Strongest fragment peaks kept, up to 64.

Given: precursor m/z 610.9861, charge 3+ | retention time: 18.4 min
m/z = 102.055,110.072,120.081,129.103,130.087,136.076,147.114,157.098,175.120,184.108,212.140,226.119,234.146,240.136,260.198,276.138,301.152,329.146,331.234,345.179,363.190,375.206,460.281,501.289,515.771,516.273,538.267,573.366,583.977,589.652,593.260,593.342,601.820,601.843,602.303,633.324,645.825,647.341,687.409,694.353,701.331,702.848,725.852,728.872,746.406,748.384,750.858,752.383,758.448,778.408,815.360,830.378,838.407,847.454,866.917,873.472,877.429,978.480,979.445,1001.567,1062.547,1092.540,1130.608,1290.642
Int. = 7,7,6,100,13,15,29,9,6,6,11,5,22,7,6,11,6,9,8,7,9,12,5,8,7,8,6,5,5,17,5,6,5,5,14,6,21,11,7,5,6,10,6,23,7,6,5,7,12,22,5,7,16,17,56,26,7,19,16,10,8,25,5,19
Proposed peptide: M[+15.9949]KVYYEKDANLEALK
ID confidence: almost certain, 99%
Lower-ranked matches: none found
Mods: oxidation on M1
Mass error: +7.2 ppm
Matched intensity: 49%
Backbone bonds with an ion: 13 of 14
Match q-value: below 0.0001
Protein match: Ketol-acid reductoisomerase (NADP(+)) (ilvC, Q72CA6)
Protein positions: 1-15
Precursor neutral mass: 1829.936 Da
Order not shown by the fragments: M1-K2
Marked peaks: 102.06 = imm E; 129.10 = y1-18; 130.09 = y1-17; 136.08 = imm Y; 147.11 = y1; 212.14 = b2-64; 260.20 = y2; 276.14 = b2; 331.23 = y3; 375.21 = b3; 460.28 = y4; 501.29 = y9(2+); 538.27 = b4; 573.37 = y5; 589.65 = prec-64(3+); 647.34 = y11(2+); 687.41 = y6; 701.33 = b5; 728.87 = y12(2+); 750.86 = b12(2+); 758.45 = y7; 778.41 = y13(2+); 830.38 = b6; 873.47 = y8; 1001.57 = y9; 1130.61 = y10
Likely co-fragmented peptide: KNMTLEELSR, 2+, precursor 610.82. Ions: 175.12 = y1; 633.32 = y5; 746.41 = y6; 847.45 = y7; 1092.54 = y9

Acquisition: Organisms in this study: Nitratidesulfovibrio vulgaris str. Hildenborough and Methanococcus maripaludis S2. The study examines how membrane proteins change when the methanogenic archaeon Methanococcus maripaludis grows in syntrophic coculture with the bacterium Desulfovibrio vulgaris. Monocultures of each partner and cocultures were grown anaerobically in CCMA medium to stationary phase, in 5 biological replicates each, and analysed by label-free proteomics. Sample details: material: whole cells; medium: CCMA medium, anaerobic, 37 °C; time: stationary phase. Cleavage enzyme: trypsin. Acquired on Orbitrap Exploris 480 with HCD.